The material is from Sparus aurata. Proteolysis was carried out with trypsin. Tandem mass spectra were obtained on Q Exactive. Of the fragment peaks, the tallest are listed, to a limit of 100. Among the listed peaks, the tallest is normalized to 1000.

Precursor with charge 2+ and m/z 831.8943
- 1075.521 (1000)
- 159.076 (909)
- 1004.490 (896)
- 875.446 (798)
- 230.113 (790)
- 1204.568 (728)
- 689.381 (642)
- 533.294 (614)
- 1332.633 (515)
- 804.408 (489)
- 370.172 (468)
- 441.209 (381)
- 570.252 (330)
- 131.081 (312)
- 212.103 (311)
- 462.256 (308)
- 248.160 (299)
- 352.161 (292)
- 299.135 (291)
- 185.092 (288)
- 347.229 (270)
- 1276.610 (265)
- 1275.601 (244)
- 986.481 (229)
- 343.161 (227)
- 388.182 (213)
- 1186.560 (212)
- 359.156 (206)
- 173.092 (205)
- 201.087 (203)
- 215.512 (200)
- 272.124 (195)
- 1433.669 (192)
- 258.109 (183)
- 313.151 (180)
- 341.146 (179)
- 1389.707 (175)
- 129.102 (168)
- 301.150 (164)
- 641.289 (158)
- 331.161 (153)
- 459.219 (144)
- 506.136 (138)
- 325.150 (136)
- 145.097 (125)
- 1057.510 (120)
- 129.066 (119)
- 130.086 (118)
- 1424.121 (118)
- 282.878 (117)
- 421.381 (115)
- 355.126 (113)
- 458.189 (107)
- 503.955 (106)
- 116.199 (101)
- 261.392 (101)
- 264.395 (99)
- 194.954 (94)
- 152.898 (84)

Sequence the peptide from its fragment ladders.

The neutral mass of the precursor (m/z 831.8943, 2+) is 1661.774 Da.

Series: y; read from: C-terminus; start: water plus a proton (19.018):
y2 248.160: +229.142 = possibly K + T
y3 347.229: +99.069 = V
y4 462.256: +115.027 = D
y5 533.294: +71.038 = A
y ion 689.381: +156.087 = possibly R, or G + V
y ion 804.408: +115.027 = D
y ion 875.446: +71.038 = A
y ion 1004.490: +129.044 = E
y ion 1075.521: +71.031 = A
y ion 1204.568: +129.047 = E
y ion 1275.601: +71.033 = A
y ion 1332.633: +57.032 = G
y ion 1433.669: +101.036 = T
What is left from the last y ion to MH+: 229.11 = possibly Q + T

b series, read from the N-terminus, starting from a proton (1.007):
b2 159.076: +158.069 = possibly A + S, or G + T
b3 230.113: +71.037 = A
b4 331.161: +101.048 = T
b5 388.182: +57.021 = G
b6 459.219: +71.037 = A

So far the sequence reads [158.069 Da]ATGAEAEAD[156.087 Da]ADV[229.142 Da], with masses in place of the unread parts.

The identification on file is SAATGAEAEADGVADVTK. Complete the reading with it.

158.069 = SA (calculated 158.069)
156.087 = GV (calculated 156.090)
229.142 = TK (calculated 229.143)
Peptide mass: 1661.774 Da (calculated).

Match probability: 0.99
Fragment assignments: 248.160 -> y2, 347.229 -> y3, 462.256 -> y4, 533.294 -> y5, 689.381 -> y7, 804.408 -> y8, 875.446 -> y9, 1004.490 -> y10, 1075.521 -> y11, 1204.568 -> y12, 1275.601 -> y13, 1332.633 -> y14, 1433.669 -> y15, 159.076 -> b2, 230.113 -> b3, 331.161 -> b4, 388.182 -> b5, 459.219 -> b6, 129.102 -> y1-H2O, 130.086 -> y1-NH3, 986.481 -> y10-H2O, 1057.510 -> y11-H2O, 1186.560 -> y12-H2O, 212.103 -> b3-H2O, 313.151 -> b4-H2O, 370.172 -> b5-H2O, 441.209 -> b6-H2O, 570.252 -> b7-H2O, 641.289 -> b8-H2O, 131.081 -> a2, 129.066 -> internal GA, 145.097 -> internal AT-CO, 173.092 -> internal AT, 201.087 -> internal AE, 258.109 -> internal GAE, 272.124 -> internal AEA, 301.150 -> internal AATG, 343.161 -> internal ADGV, 359.156 -> internal TGAE, 1276.610 -> y13 isotope